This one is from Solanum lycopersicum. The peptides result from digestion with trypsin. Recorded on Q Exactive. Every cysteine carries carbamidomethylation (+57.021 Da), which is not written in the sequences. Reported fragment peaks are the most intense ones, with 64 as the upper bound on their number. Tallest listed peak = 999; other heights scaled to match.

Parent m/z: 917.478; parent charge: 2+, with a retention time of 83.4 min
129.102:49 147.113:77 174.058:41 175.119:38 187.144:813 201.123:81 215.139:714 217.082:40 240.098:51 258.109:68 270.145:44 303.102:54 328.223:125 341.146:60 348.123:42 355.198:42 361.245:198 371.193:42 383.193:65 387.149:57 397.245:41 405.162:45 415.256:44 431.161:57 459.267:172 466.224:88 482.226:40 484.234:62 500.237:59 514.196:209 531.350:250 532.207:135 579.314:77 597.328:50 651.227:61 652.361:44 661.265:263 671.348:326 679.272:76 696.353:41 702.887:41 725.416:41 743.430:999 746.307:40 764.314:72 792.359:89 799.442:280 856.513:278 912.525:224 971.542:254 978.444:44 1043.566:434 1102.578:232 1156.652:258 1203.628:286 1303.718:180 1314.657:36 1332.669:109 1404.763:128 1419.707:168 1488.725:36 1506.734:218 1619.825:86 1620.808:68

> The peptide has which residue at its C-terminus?
K (lysine).

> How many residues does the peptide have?
Number of residues: 17.

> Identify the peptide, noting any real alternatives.
TILSSETMDIPDGITIK (firm)

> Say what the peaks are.
129.102 [y1-H2O] | 147.113 [y1] | 187.144 [a2] | 201.123 [internal LS] | 215.139 [b2] | 217.082 [internal SE] | 328.223 [b3] | 348.123 [internal TMD] | 361.245 [y3] | 383.193 [internal IPDG] | 397.245 [b4-H2O] | 405.162 [internal SSET] | 415.256 [b4] | 531.350 [y5] | 597.328 [internal PDGITI] | 725.416 [y7-H2O] | 743.430 [y7] | 856.513 [y8] | 971.542 [y9] | 978.444 [b9] | 1102.578 [y10] | 1203.628 [y11] | 1314.657 [y12-H2O] | 1332.669 [y12] | 1419.707 [y13] | 1488.725 [y14-H2O] | 1506.734 [y14] | 1619.825 [y15]

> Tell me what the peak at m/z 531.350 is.
It is y5 at m/z 531.350: the last 5 residues (GITIK), charge 1+.

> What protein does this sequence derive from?
Large ribosomal subunit protein uL6 alpha-beta domain-containing protein (A0A3Q7HJ28), residues 3 to 19; the same sequence is also encoded elsewhere (other genes: 2).

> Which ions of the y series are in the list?
y1, y3, y5, y7, y8, y9, y10, y11, y12, y13, y14 and y15.